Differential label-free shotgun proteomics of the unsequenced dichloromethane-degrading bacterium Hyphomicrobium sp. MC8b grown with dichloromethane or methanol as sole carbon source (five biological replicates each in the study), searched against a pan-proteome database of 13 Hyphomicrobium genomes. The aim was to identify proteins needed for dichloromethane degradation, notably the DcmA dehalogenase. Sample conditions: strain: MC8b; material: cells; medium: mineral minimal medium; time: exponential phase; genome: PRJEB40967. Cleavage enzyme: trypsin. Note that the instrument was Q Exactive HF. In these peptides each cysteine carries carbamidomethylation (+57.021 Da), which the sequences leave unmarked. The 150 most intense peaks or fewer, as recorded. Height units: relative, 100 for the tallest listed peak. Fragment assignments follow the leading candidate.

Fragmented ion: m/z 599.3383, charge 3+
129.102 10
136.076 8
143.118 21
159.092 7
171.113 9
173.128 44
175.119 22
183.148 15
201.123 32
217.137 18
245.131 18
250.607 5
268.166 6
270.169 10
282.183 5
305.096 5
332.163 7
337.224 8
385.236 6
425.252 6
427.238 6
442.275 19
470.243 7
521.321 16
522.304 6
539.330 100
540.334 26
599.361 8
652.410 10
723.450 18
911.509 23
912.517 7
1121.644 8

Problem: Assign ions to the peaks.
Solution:
143.118 → internal LG-CO
171.113 → internal LG
173.128 → a2+
175.119 → y1+
201.123 → b2+
217.137 → internal LM-CO
245.131 → internal LM
268.166 → internal PLG
270.169 → y5++
282.183 → internal AIP
332.163 → b3+
425.252 → y4-NH3+
427.238 → b4-H2O+
442.275 → y4+
470.243 → internal PLGMA
522.304 → y5-NH3+
539.330 → y5+
540.334 → y5+ 13C
652.410 → y6+
723.450 → y7+
911.509 → y9+
912.517 → y9+ 13C
1121.644 → y11+

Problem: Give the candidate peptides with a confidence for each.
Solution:
1. SLMIMVPLGMAIPPGLR	0.99

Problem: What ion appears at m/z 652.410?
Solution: What appears at m/z 652.410 is y6+, namely the last 6 residues (IPPGLR), charge 1+.

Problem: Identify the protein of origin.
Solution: Invasion associated locus B family protein (HYPDE_30173, N0B2G8, Hyphomicrobium denitrificans), residues 126 to 142.

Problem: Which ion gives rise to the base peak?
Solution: That peak, m/z 539.330, is y5+: the last 5 residues (PPGLR), charge 1+.

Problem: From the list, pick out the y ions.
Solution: y1, y4, y5, y6, y7, y9 and y11.